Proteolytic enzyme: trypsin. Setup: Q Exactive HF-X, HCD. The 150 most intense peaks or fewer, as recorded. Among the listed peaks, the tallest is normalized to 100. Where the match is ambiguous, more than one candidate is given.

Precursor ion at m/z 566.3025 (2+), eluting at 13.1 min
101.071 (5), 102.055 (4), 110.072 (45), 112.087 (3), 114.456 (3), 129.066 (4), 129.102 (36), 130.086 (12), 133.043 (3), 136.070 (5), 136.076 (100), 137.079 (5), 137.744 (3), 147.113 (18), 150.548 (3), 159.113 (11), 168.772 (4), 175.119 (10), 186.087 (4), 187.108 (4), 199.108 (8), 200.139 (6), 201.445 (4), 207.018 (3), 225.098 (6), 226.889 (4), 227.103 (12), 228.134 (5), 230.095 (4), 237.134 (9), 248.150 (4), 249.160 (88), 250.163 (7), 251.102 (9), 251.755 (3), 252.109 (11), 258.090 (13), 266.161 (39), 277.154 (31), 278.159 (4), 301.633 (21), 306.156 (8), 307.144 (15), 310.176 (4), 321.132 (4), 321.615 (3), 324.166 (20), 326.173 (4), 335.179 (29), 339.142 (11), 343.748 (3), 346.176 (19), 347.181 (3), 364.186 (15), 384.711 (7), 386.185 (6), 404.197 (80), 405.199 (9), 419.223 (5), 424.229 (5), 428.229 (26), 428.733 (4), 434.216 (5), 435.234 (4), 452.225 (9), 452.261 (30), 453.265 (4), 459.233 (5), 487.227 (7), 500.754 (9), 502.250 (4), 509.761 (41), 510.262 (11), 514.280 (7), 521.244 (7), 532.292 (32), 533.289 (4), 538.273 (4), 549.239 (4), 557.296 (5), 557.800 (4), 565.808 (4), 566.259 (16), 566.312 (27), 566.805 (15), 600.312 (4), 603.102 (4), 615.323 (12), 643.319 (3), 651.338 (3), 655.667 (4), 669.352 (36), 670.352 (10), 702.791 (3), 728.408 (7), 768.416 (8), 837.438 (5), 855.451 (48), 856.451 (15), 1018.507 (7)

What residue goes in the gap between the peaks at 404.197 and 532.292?
Spacing 128.095 -> lysine (K), residue mass 128.095.

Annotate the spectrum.
147.113 is y1 +K, 307.144 is y2 +C[Carbamidomethyl], 404.197 is y3 +P, 532.292 is y4 +K, 669.352 is y5 +H, 335.179 is y5 2+, 768.416 is y6 +V, 384.711 is y6 2+, 855.451 is y7 +S, 428.229 is y7 2+, 1018.507 is y8 +Y, 509.761 is y8 2+, 277.154 is b2 +LY, 364.186 is b3 +S, 600.312 is b5 +VH, 728.408 is b6 +K, 129.102 is y1-H2O, 130.086 is y1-NH3, 386.185 is y3-H2O, 514.280 is y4-H2O, 837.438 is y7-H2O, 419.223 is y7-H2O 2+, 500.754 is y8-H2O 2+, 346.176 is b3-H2O, 249.160 is a2, 557.296 is prec-H2O 2+, 159.113 is internal SV-CO, 187.108 is internal SV, 230.095 is internal PC[Carbamidomethyl]-CO, 237.134 is internal VH, 251.102 is internal YS, 258.090 is internal PC[Carbamidomethyl], 266.161 is internal HK, 306.156 is internal SVH-H2O, 324.166 is internal SVH, 452.261 is internal SVHK, 487.227 is internal YSVH, 110.072 is Imm-H, 133.043 is Imm-C(cam), 136.076 is Imm-Y, 137.079 is Imm-Y M+1, 250.163 is a2 M+1, 278.159 is b2 M+1, 347.181 is b3-H2O M+1, 405.199 is y3 M+1, 428.733 is y7 2+ M+1, 453.265 is internal SVHK M+1, 510.262 is y8 2+ M+1, 557.800 is prec-H2O 2+ M+1, 670.352 is y5 M+1, 856.451 is y7 M+1

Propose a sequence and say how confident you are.
LYSVHKPC[Carbamidomethyl]K (confident)

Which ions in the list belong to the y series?
y1, y2, y3, y4, y5, y6, y7 and y8.

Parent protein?
Mfap2-prov protein (mfap2.L, Q8AVW2), residues 117 to 125 (shared; other genes: 1).

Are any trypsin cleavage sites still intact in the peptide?
There are none.